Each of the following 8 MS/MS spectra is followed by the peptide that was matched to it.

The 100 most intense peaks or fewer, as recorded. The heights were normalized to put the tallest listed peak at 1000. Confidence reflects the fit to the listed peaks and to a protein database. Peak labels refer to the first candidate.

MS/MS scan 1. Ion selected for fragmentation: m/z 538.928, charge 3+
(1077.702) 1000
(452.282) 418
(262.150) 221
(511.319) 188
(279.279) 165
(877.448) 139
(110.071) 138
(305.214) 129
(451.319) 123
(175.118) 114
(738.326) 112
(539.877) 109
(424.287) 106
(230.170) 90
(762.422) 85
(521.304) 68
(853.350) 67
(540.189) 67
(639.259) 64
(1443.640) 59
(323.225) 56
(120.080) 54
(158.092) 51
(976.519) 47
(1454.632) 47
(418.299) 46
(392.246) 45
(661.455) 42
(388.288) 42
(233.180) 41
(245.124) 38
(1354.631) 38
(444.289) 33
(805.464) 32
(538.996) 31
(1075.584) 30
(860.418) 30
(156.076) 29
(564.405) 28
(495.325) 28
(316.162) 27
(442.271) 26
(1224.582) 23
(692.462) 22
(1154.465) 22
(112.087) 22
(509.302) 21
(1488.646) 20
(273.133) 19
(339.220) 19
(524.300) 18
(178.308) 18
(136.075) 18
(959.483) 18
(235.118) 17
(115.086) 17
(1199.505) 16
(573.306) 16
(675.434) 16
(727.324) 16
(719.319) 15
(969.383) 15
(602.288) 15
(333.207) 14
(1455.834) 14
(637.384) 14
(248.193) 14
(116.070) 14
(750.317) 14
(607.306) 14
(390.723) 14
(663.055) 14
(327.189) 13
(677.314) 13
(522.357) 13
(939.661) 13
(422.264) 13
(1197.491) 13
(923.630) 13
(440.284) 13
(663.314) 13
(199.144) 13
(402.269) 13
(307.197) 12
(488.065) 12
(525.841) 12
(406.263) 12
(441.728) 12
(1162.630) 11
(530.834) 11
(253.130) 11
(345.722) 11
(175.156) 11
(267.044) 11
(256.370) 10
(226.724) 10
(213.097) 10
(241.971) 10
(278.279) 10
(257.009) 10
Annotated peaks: [(175.118, "y_1 +R"), (262.150, "y_2 +S"), (639.259, "y_5 +VC[+45.9877]E"), (738.326, "y_6 +V"), (853.350, "y_7 +D"), (1154.465, "y_9 +WD"), (762.422, "b_3 +[+304.2071]-RWD"), (877.448, "b_4 +D"), (976.519, "b_5 +V"), (1075.584, "b_6 +V"), (1224.582, "b_7 +C[+45.9877]"), (677.314, "b_8 2+ +E"), (158.092, "y_1-NH3"), (245.124, "y_2-NH3"), (860.418, "b_4-NH3"), (959.483, "b_5-NH3"), (112.087, "R-NH3 immonium"), (305.214, "intact tag")]
Top hit: [+304.2071]-RWDDVVC[+45.9877]ESR (good)

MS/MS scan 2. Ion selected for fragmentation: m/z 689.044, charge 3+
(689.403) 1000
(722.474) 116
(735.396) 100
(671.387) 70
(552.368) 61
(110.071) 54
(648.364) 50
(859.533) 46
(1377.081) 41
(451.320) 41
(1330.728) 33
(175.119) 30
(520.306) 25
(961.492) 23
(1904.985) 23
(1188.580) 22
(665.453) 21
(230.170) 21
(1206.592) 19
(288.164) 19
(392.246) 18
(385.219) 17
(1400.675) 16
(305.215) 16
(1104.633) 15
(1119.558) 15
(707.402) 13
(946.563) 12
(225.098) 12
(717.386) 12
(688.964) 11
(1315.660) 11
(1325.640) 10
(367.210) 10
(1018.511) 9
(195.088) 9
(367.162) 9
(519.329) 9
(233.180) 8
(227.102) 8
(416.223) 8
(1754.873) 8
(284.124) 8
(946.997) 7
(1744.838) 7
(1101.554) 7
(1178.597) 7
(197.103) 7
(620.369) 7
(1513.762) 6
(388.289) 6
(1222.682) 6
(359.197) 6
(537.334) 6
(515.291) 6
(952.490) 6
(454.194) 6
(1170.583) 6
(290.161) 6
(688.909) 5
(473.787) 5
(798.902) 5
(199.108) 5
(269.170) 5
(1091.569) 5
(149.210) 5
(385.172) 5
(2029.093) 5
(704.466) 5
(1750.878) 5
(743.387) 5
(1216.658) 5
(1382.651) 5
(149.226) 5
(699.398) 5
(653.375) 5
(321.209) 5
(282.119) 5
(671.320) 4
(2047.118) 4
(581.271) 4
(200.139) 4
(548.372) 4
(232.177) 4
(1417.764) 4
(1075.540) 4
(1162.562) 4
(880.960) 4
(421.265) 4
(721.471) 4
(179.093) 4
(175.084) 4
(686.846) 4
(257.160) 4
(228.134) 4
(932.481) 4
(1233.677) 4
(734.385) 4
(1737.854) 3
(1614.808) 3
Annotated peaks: [(451.320, "y_1 +K[+304.2071]"), (552.368, "y_2 +T"), (665.453, "y_3 +L"), (722.474, "y_4 +G"), (859.533, "y_5 +H"), (946.563, "y_6 +S"), (473.787, "y_6 2+"), (1104.633, "y_8 +GT"), (1233.677, "y_9 +E"), (1330.728, "y_10 +P"), (1417.764, "y_11 +S"), (392.246, "b_1 +[+304.2071]-S"), (520.306, "b_2 +Q"), (648.364, "b_3 +Q"), (735.396, "b_4 +S"), (961.492, "b_6 +PE"), (1018.511, "b_7 +G"), (1119.558, "b_8 +T"), (1206.592, "b_9 +S"), (1400.675, "b_11 +HG"), (1513.762, "b_12 +L"), (1614.808, "b_13 +T"), (704.466, "y_4-H2O"), (421.265, "y_5-H2O 2+"), (1216.658, "y_9-NH3"), (717.386, "b_4-H2O"), (1101.554, "b_8-H2O"), (1188.580, "b_9-H2O"), (1325.640, "b_10-H2O"), (1382.651, "b_11-H2O"), (798.902, "b_13-H2O 2+"), (620.369, "a_3"), (707.402, "a_4"), (1091.569, "a_8"), (1178.597, "a_9"), (195.088, "internal HG"), (197.103, "internal SH-CO"), (199.108, "internal PE-CO"), (225.098, "internal SH"), (227.102, "internal PE"), (282.119, "internal SHG"), (284.124, "internal PEG"), (385.172, "internal PEGT"), (110.071, "H immonium"), (305.215, "intact tag")]
Top hit: [+304.2071]-SQQSPEGTSHGLTK[+304.2071] (firm)
Bonds covered: 13 of 13
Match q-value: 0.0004
Residues the ladder does not order: none

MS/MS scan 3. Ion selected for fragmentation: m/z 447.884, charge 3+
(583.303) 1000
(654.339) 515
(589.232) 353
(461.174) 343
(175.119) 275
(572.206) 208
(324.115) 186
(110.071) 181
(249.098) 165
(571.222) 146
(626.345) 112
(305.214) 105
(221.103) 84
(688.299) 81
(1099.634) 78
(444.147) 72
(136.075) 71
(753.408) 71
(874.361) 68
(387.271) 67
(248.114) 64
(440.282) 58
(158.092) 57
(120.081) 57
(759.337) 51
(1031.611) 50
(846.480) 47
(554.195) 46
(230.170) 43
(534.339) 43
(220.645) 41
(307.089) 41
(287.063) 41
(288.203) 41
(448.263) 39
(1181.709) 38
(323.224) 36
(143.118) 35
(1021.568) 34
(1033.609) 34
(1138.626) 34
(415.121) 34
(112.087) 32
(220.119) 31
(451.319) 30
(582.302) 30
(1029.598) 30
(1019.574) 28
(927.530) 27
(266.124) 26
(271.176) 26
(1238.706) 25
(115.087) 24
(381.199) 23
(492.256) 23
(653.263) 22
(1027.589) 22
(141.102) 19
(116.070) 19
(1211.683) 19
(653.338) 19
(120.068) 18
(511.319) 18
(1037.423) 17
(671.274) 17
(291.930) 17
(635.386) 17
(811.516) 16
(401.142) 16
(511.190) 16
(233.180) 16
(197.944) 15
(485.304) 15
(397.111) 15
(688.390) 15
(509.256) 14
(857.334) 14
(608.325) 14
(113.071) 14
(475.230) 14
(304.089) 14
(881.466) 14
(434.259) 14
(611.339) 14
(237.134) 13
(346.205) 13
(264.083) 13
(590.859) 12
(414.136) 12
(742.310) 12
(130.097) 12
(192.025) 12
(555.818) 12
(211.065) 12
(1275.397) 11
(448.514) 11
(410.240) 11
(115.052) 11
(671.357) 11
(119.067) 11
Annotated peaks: [(175.119, "y_1 +R"), (324.115, "y_2 +C[+45.9877]"), (461.174, "y_3 +H"), (589.232, "y_4 +Q"), (688.299, "y_5 +V"), (759.337, "y_6 +A"), (874.361, "y_7 +D"), (583.303, "b_2 +[+304.2071]-YD"), (654.339, "b_3 +A"), (753.408, "b_4 +V"), (881.466, "b_5 +Q"), (158.092, "y_1-NH3"), (307.089, "y_2-NH3"), (444.147, "y_3-NH3"), (571.222, "y_4-H2O"), (572.206, "y_4-NH3"), (671.274, "y_5-NH3"), (742.310, "y_6-NH3"), (857.334, "y_7-NH3"), (440.282, "a_1"), (626.345, "a_3"), (266.124, "internal QH"), (287.063, "internal HC[+45.9877]"), (415.121, "internal QHC[+45.9877]"), (110.071, "H immonium"), (112.087, "R-NH3 immonium"), (136.075, "Y immonium"), (305.214, "intact tag")]
Top hit: [+304.2071]-YDAVQHC[+45.9877]R (good)

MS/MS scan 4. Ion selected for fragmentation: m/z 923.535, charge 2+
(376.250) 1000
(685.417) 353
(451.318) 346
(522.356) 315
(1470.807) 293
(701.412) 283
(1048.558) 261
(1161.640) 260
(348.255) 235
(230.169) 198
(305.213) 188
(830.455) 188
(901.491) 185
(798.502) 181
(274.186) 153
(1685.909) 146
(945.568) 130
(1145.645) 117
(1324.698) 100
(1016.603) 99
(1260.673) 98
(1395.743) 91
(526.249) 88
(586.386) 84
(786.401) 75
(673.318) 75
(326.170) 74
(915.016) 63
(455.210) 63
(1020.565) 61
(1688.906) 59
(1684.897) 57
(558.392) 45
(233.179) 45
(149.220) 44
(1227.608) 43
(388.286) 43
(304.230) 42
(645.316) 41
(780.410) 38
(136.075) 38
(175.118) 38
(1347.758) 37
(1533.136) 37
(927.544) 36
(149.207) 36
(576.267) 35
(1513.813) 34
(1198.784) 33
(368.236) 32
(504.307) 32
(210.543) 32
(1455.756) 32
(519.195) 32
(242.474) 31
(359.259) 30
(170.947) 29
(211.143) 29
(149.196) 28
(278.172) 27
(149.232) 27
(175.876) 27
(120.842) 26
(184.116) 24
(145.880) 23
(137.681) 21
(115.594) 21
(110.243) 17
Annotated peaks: [(451.318, "y_1 +K[+304.2071]"), (522.356, "y_2 +A"), (685.417, "y_3 +Y"), (798.502, "y_4 +L"), (945.568, "y_5 +F"), (1016.603, "y_6 +A"), (1145.645, "y_7 +E"), (1260.673, "y_8 +D"), (1470.807, "y_10 +PI"), (376.250, "b_1 +[+304.2071]-A"), (586.386, "b_3 +PI"), (701.412, "b_4 +D"), (830.455, "b_5 +E"), (901.491, "b_6 +A"), (1048.558, "b_7 +F"), (1161.640, "b_8 +L"), (1324.698, "b_9 +Y"), (1395.743, "b_10 +A"), (348.255, "a_1"), (558.392, "a_3"), (1020.565, "a_7"), (915.016, "parent-NH3 2+"), (211.143, "internal PI"), (326.170, "internal PID"), (455.210, "internal PIDE"), (526.249, "internal PIDEA"), (673.318, "internal PIDEAF"), (136.075, "Y immonium"), (305.213, "intact tag")]
Top hit: [+304.2071]-APIDEAFLYAK[+304.2071] (firm)
Bonds covered: 9 of 10
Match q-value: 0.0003
Residues the ladder does not order: P2-I3

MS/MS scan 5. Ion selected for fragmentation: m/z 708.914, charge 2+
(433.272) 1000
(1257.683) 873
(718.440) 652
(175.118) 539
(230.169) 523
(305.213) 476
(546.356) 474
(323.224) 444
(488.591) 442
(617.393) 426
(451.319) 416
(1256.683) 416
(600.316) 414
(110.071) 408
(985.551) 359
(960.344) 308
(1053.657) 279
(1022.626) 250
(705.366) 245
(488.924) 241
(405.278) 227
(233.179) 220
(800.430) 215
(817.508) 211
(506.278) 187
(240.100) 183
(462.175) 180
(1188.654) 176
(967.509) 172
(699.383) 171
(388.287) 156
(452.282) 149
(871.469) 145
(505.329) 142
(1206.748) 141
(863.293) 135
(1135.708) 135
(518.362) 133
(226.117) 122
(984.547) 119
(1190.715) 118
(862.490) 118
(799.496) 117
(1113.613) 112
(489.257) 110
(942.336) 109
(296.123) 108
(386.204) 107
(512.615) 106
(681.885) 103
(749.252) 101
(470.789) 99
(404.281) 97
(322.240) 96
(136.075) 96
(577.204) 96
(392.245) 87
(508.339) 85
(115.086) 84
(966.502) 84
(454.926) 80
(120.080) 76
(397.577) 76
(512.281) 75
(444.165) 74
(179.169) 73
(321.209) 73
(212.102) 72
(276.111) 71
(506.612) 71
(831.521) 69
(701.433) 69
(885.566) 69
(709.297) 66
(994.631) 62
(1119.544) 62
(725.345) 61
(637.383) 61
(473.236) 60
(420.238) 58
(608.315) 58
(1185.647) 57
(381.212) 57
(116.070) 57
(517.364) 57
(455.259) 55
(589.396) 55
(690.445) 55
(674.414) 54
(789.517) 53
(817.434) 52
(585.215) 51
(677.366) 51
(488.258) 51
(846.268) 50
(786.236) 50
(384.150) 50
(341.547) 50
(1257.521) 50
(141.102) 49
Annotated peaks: [(451.319, "y_1 +K[+304.2071]"), (600.316, "y_2 +C[+45.9877]"), (699.383, "y_3 +V"), (800.430, "y_4 +T"), (871.469, "y_5 +A"), (984.547, "y_6 +L"), (433.272, "b_1 +[+304.2071]-Q"), (546.356, "b_2 +L"), (617.393, "b_3 +A"), (718.440, "b_4 +T"), (817.508, "b_5 +V"), (966.502, "b_6 +C[+45.9877]"), (799.496, "b_5-H2O"), (405.278, "a_1"), (518.362, "a_2"), (589.396, "a_3"), (690.445, "a_4"), (789.517, "a_5"), (305.213, "intact tag")]
Top hit: [+304.2071]-QLATVC[+45.9877]K[+304.2071] (good)

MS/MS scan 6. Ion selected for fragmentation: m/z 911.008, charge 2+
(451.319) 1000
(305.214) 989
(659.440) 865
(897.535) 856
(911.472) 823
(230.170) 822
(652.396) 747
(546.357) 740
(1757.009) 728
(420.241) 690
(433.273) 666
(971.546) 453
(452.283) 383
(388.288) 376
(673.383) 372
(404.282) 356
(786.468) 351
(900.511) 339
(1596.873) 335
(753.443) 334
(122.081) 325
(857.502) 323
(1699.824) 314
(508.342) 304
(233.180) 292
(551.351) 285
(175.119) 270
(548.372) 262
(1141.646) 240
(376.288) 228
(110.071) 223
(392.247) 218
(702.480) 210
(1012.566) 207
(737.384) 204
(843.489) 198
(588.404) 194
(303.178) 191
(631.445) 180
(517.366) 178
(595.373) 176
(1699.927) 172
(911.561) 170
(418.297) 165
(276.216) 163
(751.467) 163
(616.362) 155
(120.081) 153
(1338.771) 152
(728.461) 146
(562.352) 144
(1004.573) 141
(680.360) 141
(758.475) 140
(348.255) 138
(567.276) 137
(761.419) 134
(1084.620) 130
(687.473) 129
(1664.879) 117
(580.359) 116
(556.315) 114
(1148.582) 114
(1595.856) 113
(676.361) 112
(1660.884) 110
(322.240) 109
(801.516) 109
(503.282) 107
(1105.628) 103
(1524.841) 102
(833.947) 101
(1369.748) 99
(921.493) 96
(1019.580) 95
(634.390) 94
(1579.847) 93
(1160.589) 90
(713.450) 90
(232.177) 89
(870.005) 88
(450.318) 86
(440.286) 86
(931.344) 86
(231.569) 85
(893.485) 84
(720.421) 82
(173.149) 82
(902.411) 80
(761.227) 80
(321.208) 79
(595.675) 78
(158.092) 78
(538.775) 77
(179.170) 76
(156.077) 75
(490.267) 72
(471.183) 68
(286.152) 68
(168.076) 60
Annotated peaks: [(451.319, "y_1 +K[+304.2071]"), (508.342, "y_2 +G"), (595.373, "y_3 +S"), (652.396, "y_4 +G"), (753.443, "y_5 +T"), (900.511, "y_6 +F"), (971.546, "y_7 +A"), (1084.620, "y_8 +I"), (1141.646, "y_9 +G"), (420.241, "b_1 +[+304.2071]-D"), (567.276, "b_2 +M[+15.9949]"), (680.360, "b_3 +I"), (737.384, "b_4 +G"), (921.493, "b_6 +IA"), (634.390, "y_4-H2O"), (616.362, "b_3-CH4SO"), (673.383, "b_4-CH4SO"), (786.468, "b_5-CH4SO"), (857.502, "b_6-CH4SO"), (1004.573, "b_7-CH4SO"), (1105.628, "b_8-CH4SO"), (392.247, "a_1"), (120.081, "F immonium"), (305.214, "intact tag")]
Top hit: [+304.2071]-DM[+15.9949]IGIAFTGSGK[+304.2071] (firm)
Bonds covered: 11 of 11
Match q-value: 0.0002
Residues the ladder does not order: none

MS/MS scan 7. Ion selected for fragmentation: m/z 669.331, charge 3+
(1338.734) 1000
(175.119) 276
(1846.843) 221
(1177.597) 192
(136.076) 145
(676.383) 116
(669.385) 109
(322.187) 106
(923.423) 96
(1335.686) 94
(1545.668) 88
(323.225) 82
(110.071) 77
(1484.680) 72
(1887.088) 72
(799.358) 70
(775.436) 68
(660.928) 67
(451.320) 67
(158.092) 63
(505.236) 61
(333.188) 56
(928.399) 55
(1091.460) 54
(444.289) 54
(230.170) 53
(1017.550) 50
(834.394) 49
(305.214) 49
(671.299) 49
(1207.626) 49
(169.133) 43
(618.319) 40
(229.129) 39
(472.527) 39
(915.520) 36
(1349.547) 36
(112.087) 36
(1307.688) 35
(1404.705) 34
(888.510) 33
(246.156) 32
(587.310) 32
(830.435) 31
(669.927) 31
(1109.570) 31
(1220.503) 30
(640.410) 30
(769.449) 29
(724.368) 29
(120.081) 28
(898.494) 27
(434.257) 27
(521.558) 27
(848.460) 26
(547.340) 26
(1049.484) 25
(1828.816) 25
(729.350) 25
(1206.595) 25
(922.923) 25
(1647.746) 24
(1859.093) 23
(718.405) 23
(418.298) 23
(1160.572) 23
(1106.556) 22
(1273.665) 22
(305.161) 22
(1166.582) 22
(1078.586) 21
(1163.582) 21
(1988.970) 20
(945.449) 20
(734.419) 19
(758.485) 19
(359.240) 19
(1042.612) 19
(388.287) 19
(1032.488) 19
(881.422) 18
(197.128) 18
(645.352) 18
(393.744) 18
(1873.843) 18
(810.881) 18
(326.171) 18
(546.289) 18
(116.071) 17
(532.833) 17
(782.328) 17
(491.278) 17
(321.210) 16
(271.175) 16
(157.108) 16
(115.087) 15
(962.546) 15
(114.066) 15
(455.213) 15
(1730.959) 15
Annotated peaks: [(175.119, "y_1 +R"), (246.156, "y_2 +A"), (359.240, "y_3 +L"), (671.299, "y_5 +C[+45.9877]Y"), (799.358, "y_6 +Q"), (928.399, "y_7 +E"), (1091.460, "y_8 +Y"), (1220.503, "y_9 +E"), (1349.547, "y_10 +E"), (1545.668, "y_12 +PV"), (393.744, "b_4 2+"), (915.520, "b_5 +E"), (1078.586, "b_6 +Y"), (1207.626, "b_7 +E"), (1335.686, "b_8 +Q"), (1484.680, "b_9 +C[+45.9877]"), (1647.746, "b_10 +Y"), (157.108, "y_1-H2O"), (158.092, "y_1-NH3"), (229.129, "y_2-NH3"), (782.328, "y_6-NH3"), (271.175, "b_2-NH3 2+"), (640.410, "b_3-NH3"), (769.449, "b_4-NH3"), (898.494, "b_5-NH3"), (1307.688, "a_8"), (326.171, "internal PVE"), (455.213, "internal PVEE"), (112.087, "R-NH3 immonium"), (136.076, "Y immonium"), (305.214, "intact tag")]
Top hit: [+304.2071]-RPVEEYEQC[+45.9877]YLAR (good)

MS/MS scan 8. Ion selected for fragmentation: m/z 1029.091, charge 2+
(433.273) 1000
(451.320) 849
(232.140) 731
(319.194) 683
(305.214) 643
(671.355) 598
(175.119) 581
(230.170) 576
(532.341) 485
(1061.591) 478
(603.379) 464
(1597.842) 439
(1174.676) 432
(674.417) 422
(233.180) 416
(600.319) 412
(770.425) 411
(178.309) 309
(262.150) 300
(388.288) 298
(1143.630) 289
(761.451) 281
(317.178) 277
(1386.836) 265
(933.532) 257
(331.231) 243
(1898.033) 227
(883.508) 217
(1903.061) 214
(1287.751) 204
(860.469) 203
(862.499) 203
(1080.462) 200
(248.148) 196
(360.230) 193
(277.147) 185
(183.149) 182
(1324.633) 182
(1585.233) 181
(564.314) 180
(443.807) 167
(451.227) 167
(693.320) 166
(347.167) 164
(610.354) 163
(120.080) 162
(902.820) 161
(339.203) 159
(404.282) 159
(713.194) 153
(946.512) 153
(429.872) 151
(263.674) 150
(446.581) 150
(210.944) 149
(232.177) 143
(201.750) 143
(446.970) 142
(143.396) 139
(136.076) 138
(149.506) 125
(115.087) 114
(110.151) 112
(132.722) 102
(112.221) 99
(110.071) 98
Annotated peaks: [(451.320, "y_1 +K[+304.2071]"), (600.319, "y_2 +C[+45.9877]"), (671.355, "y_3 +A"), (770.425, "y_4 +V"), (883.508, "y_5 +L"), (433.273, "b_1 +[+304.2071]-Q"), (532.341, "b_2 +V"), (603.379, "b_3 +A"), (674.417, "b_4 +A"), (761.451, "b_5 +S"), (862.499, "b_6 +T"), (933.532, "b_7 +A"), (1061.591, "b_8 +Q"), (1174.676, "b_9 +L"), (1287.751, "b_10 +L"), (1386.836, "b_11 +V"), (305.214, "intact tag")]
Top hit: [+304.2071]-QVAASTAQLLVAC[+45.9877]K[+304.2071] (good)

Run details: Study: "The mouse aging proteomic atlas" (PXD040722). Taxonomy: Mus musculus. The peptides result from digestion with trypsin. The mass spectrometer used for acquisition was Orbitrap Fusion Lumos.